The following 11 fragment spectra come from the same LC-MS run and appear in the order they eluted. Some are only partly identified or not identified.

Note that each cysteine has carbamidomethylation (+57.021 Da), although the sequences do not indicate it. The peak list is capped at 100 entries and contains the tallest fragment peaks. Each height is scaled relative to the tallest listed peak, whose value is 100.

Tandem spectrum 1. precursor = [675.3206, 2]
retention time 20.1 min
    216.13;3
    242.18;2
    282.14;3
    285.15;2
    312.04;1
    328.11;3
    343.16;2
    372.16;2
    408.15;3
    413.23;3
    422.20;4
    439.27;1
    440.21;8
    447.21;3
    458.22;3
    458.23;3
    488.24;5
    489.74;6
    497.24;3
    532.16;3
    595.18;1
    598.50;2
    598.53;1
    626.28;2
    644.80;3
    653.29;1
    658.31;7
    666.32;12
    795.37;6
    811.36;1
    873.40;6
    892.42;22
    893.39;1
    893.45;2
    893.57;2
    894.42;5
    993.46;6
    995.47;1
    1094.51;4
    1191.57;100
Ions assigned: y7 at 795.37; y8 +P at 892.42; y9 +T at 993.46; y9++ at 497.24; y10 +T at 1094.51; y11 +P at 1191.57; b5 at 458.23; y9-H2O++ at 488.24; b5-H2O at 440.21; prec-H2O++ at 666.32
Sequences that fit: {"GTPTTPGTDSPYR": "90%"}
Bond coverage: 5 of 12
From protein: Glutamine--tRNA ligase (SAMN05444388_101932, A0A1M5HN36)
Species: Flavobacterium johnsoniae

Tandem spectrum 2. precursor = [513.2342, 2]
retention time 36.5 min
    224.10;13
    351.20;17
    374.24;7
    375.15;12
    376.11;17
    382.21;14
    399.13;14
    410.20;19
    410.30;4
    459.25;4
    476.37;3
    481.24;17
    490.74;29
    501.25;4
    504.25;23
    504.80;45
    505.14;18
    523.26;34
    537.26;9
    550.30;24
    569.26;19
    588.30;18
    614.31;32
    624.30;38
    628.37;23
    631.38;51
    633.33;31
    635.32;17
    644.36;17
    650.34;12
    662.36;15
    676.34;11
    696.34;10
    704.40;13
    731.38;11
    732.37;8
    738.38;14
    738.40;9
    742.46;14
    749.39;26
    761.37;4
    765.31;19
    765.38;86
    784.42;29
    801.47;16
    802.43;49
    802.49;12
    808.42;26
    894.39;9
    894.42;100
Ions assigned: y4 at 537.26; y5 +I at 650.34; y6 +D at 765.38; y7 +E at 894.42; y5-NH3 at 633.33; DIQF internal at 504.25
Sequences that fit: {"MEDIQFDK": "98%"}
Bond coverage: 4 of 7
Probable co-eluting peptide: SKLESSVAITTM(ox)GAK [z=3] - y5 at 523.26; y6 at 624.30; b8 at 802.43; y8 at 808.42

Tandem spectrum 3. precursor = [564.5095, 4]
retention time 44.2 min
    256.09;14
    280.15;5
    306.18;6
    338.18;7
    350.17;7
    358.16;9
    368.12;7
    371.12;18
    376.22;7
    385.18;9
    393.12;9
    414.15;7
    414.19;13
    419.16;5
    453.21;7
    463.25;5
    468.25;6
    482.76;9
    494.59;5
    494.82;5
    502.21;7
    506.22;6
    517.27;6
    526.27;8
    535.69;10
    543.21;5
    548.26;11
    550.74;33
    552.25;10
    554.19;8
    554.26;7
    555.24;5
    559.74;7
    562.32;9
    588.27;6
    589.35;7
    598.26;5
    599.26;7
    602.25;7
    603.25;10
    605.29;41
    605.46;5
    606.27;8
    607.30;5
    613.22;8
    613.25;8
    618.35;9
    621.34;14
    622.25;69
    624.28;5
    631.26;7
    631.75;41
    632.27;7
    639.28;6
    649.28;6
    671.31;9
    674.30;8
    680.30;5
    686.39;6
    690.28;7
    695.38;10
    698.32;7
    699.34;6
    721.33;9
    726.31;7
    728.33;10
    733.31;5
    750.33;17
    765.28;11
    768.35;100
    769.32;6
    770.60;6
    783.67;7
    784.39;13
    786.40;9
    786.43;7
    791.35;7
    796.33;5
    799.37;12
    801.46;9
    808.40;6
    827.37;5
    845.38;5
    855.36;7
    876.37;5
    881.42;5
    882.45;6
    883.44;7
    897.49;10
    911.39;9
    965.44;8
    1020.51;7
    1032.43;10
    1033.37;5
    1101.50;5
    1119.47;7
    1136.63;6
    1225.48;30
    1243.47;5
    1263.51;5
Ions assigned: y3 +TQK at 376.22; y5 +GD at 548.26; y6 +G at 605.29; y7 +Y at 768.35; b4 at 453.21; b6 +EG at 639.28; b7 +S at 726.31; b12++ at 631.26; y6-NH3 at 588.27; y7-H2O at 750.33; b8-H2O at 855.36; b12-H2O at 1243.47; b12-H2O++ at 622.25; b16-H2O++ at 845.38; a3 at 338.18
Sequences that fit: {"LDHSEGSFDSADLIYGGDTQK": "90%"}
Bond coverage: 8 of 20
From protein: RagB/SusD domain protein (Fjoh_0404, A5FMX2)
Species: Flavobacterium johnsoniae

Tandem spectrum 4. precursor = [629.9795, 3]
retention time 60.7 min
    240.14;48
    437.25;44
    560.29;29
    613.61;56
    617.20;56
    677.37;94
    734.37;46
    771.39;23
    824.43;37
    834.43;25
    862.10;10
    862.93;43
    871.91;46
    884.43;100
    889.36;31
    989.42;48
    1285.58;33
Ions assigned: y3 +VYR at 437.25; y7 at 884.43; y12++ at 734.37; y14++ +EA at 834.43; y15++ +G at 862.93
Sequences that fit: {"YGEADLNKLNGEFVYR": "90%"}
Bond coverage: 5 of 15

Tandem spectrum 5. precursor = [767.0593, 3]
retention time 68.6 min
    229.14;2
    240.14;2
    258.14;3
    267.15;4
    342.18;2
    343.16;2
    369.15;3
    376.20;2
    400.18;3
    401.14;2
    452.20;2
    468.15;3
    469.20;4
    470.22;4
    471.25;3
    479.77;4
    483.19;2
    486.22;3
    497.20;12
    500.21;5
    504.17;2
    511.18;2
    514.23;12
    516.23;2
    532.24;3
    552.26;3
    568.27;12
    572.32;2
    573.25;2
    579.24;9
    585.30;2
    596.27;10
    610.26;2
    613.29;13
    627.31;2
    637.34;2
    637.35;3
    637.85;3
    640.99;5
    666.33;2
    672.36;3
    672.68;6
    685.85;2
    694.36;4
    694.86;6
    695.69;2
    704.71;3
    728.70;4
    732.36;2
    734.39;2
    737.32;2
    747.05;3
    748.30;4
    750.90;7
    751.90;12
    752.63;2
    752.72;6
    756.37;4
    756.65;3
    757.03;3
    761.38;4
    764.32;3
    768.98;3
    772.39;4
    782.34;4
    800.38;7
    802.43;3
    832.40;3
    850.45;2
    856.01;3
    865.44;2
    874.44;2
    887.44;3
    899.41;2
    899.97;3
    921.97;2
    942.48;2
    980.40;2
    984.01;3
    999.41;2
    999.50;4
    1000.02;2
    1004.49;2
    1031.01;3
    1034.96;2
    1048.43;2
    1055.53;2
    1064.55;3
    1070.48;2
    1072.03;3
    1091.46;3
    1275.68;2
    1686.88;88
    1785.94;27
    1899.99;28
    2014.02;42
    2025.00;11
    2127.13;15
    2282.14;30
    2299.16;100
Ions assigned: y7 at 802.43; y8++ +R at 479.77; y10++ +GK at 572.32; y12++ +DE at 694.36; y13++ +L at 750.90; y14 +W at 1686.88; y15 +V at 1785.94; y16 +N at 1899.99; y17 +N at 2014.02; y18 +I at 2127.13; b4 at 400.18; b5 +N at 514.23; b6 +V at 613.29; y8-NH3++ at 471.25; y12-NH3++ at 685.85; b5-NH3 at 497.20; b6-NH3 at 596.27; b7-NH3 at 782.34; a3 at 258.14; a6 at 585.30; prec-NH3+++ at 761.38; prec at 2299.16; INN internal at 342.18; y12++ isotope at 694.86
Sequences that fit: {"GDINNVWLDEGKRPFWAGPK": "99%"}
Bond coverage: 10 of 19
From protein: Iron complex outermembrane recepter protein (SAMN05444388_10522, A0A1M5NIL7)
Species: Flavobacterium johnsoniae

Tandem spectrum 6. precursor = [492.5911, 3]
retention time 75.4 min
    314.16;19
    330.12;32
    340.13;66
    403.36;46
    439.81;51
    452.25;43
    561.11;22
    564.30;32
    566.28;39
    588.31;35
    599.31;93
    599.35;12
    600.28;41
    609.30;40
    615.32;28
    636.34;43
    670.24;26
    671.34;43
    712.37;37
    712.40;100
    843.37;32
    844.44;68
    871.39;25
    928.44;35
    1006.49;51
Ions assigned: y5 at 599.31; y6 +L at 712.40; y8 +YM at 1006.49; b4-H2O at 452.25; b5-H2O at 615.32; b10-NH3++ at 600.28; SHD internal at 340.13
Sequences that fit: {"QDLIYMLSHDLK": "90%"}
Bond coverage: 3 of 11

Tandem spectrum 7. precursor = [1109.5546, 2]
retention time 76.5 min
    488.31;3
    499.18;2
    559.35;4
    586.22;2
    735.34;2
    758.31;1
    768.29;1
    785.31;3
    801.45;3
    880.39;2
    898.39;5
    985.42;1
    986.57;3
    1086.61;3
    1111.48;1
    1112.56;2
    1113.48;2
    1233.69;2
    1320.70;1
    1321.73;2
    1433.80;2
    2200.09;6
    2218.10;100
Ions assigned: y4 at 488.31; y5 +A at 559.35; y7 +NQ at 801.45; y10 +TAI at 1086.61; y11 +F at 1233.69; y12 +S at 1320.70; y13 +L at 1433.80; b4 at 499.18; b5 +S at 586.22; b7 +QA at 785.31; b8 +L at 898.39; b9 +S at 985.42; b7-NH3 at 768.29; b8-H2O at 880.39; prec at 2218.10
Sequences that fit: {"YGYDSQALSFTAINQADLLK": "90%"}
Bond coverage: 9 of 19
From protein: SusC-like TonB-dependent receptor (Fjoh_2008, A5FIC5)
Species: Flavobacterium johnsoniae

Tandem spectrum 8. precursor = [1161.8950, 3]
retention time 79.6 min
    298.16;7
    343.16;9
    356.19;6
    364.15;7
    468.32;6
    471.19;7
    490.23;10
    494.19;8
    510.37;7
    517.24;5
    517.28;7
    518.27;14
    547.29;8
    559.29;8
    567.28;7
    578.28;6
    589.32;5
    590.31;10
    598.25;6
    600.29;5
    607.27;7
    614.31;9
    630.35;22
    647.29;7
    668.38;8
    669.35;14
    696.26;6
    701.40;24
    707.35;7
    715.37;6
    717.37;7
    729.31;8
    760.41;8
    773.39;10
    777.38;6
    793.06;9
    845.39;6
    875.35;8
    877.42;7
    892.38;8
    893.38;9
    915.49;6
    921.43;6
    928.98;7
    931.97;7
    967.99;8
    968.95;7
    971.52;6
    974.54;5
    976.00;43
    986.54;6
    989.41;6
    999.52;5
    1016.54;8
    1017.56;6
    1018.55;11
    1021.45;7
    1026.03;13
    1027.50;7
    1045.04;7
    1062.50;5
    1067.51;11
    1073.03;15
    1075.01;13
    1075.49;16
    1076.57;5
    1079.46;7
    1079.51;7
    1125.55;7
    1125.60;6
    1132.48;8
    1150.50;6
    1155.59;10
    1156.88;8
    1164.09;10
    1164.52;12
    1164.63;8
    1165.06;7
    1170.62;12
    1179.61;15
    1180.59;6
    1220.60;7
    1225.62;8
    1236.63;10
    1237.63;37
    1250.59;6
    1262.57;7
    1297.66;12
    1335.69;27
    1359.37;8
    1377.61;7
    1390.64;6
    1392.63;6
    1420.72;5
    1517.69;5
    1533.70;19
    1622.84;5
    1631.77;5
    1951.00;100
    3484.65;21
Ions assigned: y4 at 517.28; y5 +L at 630.35; y6 +A at 701.40; y8 +DV at 915.49; y9 +T at 1016.54; y10 +Y at 1179.61; y10++ at 590.31; y11 +G at 1236.63; y12 +V at 1335.69; y18 at 1951.00; y18++ at 976.00; b3 +NVE at 343.16; b7 at 729.31; b8 +Y at 892.38; b11 +WAL at 1262.57; b12 +D at 1377.61; b14 +GV at 1533.70; y9-NH3 at 999.52; y20-H2O++ at 1045.04; b6-NH3 at 598.25; b8-NH3 at 875.35; b10-NH3 at 1132.48; LNQ internal at 356.19; PYAAN internal at 517.24
Sequences that fit: {"NVEANSNYWALDGVPYAANVVGYTDVALNQQK": "90%"}
Bond coverage: 14 of 31
From protein: TonB-linked outer membrane protein, SusC/RagA family (SAMN05444388_10450, A0A1M5M556)
Species: Flavobacterium johnsoniae

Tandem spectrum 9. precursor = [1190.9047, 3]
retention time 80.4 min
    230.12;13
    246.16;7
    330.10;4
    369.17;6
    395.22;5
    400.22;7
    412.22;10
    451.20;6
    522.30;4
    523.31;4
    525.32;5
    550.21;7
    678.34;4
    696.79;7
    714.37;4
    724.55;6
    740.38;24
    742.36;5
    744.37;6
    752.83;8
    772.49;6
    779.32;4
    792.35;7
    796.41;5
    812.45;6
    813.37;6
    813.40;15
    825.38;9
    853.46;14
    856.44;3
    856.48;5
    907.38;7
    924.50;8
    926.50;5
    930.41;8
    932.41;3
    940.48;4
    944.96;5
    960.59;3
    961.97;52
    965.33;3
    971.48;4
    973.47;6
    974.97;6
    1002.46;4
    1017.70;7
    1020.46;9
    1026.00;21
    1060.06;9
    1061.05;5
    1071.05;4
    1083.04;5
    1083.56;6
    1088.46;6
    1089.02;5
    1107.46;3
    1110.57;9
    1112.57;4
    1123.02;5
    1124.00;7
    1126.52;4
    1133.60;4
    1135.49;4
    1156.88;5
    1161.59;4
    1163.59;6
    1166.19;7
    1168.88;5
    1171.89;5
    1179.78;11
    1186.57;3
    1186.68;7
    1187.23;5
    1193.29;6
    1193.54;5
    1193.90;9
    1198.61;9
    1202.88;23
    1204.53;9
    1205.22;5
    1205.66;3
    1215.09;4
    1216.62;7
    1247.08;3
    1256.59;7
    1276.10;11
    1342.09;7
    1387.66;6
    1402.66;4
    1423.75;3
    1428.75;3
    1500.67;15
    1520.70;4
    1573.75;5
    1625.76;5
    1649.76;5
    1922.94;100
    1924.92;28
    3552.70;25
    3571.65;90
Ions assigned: y2 +AR at 246.16; y4 +YL at 522.30; y6 +MS at 740.38; y7 +I at 853.46; y8 +A at 924.50; y9 +W at 1110.57; y15 at 1625.76; y15++ at 813.40; y18 +PTV at 1922.94; y18++ at 961.97; y19++ +Q at 1026.00; y22++ +GTL at 1161.59; y24++ +DN at 1276.10; b5 at 550.21; b7 +TQ at 779.32; b8 +Q at 907.38; b9 +I at 1020.46; b10 +D at 1135.49; b14 at 1520.70; y26-H2O++ at 1387.66; b9-H2O at 1002.46; GTLQ internal at 400.22; PTVGG internal at 412.22
Sequences that fit: {"FASDETQQIDNGTLQPTVGGNASEWAIMSYLAR": "90%"}
Bond coverage: 15 of 32
From protein: TonB-linked outer membrane protein, SusC/RagA family (SAMN05444388_1266, A0A1M5W982)
Species: Flavobacterium johnsoniae

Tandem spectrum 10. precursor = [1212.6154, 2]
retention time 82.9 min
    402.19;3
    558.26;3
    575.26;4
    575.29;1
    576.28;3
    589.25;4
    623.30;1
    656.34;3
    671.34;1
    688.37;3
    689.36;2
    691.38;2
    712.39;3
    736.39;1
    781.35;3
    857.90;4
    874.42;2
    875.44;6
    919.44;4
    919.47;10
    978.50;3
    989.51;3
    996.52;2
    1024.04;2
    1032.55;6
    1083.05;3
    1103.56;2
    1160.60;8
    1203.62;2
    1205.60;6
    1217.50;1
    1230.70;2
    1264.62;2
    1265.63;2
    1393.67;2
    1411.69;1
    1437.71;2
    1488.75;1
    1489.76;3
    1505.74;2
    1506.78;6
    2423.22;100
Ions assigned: y8 at 919.47; y9 +L at 1032.55; y10 +Q at 1160.60; y12 +NY at 1437.71; b5 at 575.29; b6 +I at 688.37; b8 +AD at 874.42; b11 +LNY at 1264.62; b13 +QL at 1505.74; b5-NH3 at 558.26; b6-NH3 at 671.34; b13-NH3 at 1488.75; prec-H2O++ at 1203.62; b11 isotope at 1265.63
Sequences that fit: {"QFDAIIADLNYQLPSLNAFDR": "90%"}
Bond coverage: 7 of 20
From protein: Iron complex outermembrane recepter protein (SAMN05444388_113106, A0A1M5UDH3)
Species: Flavobacterium johnsoniae

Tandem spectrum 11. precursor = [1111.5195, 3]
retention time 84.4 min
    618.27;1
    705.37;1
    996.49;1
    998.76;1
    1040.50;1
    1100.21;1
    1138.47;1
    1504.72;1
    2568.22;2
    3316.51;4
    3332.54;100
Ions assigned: y13++ at 705.37; y18++ at 996.49; y23 at 2568.22; b10-NH3 at 1138.47; prec at 3332.54
Sequences that fit: {"NPDGSFFENFVSTGYFNPVALIEHGTDETK": "60%"}

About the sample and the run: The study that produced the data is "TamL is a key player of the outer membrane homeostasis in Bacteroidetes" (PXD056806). The sample derives from Flavobacterium johnsoniae. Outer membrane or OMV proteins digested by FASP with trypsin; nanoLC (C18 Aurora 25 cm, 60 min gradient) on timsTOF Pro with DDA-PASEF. The sample: medium: CYE medium. The protease here was trypsin. Data were collected on timsTOF Pro.